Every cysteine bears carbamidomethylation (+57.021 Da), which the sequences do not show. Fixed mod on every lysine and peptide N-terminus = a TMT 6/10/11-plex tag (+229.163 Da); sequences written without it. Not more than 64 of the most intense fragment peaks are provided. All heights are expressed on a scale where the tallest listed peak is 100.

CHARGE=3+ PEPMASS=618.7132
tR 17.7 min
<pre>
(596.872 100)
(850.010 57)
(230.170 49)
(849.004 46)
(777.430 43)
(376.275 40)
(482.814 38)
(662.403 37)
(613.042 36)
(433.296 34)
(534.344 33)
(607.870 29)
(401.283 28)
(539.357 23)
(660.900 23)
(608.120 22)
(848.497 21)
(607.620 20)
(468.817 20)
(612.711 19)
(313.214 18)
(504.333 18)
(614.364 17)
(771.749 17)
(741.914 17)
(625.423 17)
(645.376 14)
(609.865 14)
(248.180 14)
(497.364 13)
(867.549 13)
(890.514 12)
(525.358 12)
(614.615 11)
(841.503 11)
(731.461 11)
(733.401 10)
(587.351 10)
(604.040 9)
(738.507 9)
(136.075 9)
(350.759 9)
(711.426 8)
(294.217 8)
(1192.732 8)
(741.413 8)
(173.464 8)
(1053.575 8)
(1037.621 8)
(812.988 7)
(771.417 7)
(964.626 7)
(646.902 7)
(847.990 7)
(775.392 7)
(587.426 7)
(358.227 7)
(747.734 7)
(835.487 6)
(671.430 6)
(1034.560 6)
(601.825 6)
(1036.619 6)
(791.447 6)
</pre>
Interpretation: KLTYIDQTGK, firm
Chemical formula: C76[13C]12H147N16[15N]3O23
Calculated mass: 1853.1231 Da
Precursor mass error: -2.9 ppm
Share of listed intensity explained: 51%
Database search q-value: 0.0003
Measured neutral mass: 1853.118 Da
Order not fixed by the main ion series: none
What each peak is: 596.872: b6 2+ | 230.170: intact tag | 777.430: y5 | 376.275: y1 | 482.814: b4 2+ | 662.403: y4 | 613.042: precursor-NH3 3+ | 433.296: y2 | 534.344: y3 | 401.283: b3 2+ | 539.357: b5 2+ | 660.900: b7 2+ | 612.711: precursor-H2O 3+ | 645.376: y4-NH3 | 890.514: y6 | 136.075: imm Y | 350.759: b2 2+ | 711.426: b8 2+ | 294.217: b1 2+ | 1192.732: b6 | 1053.575: y7 | 964.626: b4 | 587.426: b1

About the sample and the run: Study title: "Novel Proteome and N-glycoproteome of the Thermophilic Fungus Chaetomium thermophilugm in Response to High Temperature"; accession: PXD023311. In terms of species, the sample is from Thermochaetoides thermophila. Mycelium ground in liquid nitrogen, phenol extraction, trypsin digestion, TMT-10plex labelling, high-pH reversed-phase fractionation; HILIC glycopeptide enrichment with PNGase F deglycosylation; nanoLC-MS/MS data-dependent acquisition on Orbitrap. Sample details: strain: CGMCC 3.17990; material: mycelium; medium: CCM medium; time: 3 days growth; temperature: 30, 50 and 55 °C mixed in one TMT set; fraction: 18. Protein digestion was performed with trypsin. Precursors were fragmented using HCD; instrument: Q Exactive Plus.